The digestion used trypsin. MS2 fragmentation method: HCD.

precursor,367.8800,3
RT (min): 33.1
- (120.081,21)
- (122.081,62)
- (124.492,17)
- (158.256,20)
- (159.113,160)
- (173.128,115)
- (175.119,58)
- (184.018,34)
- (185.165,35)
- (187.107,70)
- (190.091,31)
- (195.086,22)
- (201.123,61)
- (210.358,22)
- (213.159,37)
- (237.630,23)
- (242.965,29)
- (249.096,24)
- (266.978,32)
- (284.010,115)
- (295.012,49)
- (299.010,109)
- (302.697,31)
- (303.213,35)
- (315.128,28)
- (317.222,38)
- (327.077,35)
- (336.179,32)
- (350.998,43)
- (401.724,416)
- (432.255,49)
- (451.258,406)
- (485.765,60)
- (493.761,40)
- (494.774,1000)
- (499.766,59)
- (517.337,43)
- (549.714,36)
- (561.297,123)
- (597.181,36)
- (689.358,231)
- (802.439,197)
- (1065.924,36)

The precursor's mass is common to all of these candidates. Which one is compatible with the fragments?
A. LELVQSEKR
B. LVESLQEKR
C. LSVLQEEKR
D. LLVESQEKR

Final answer: C, LSVLQEEKR.

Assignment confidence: probable, 95%
Ions assigned:
159.113 internal-SV-CO
173.128 a2
175.119 y1
185.165 internal-VL-CO
187.107 internal-SV
201.123 b2
213.159 internal-VL
303.213 y2
336.179 y5-H2O++
401.724 y6++
432.255 y3
451.258 y7++
485.765 y8-H2O++
494.774 y8++
561.297 y4
689.358 y5
802.439 y6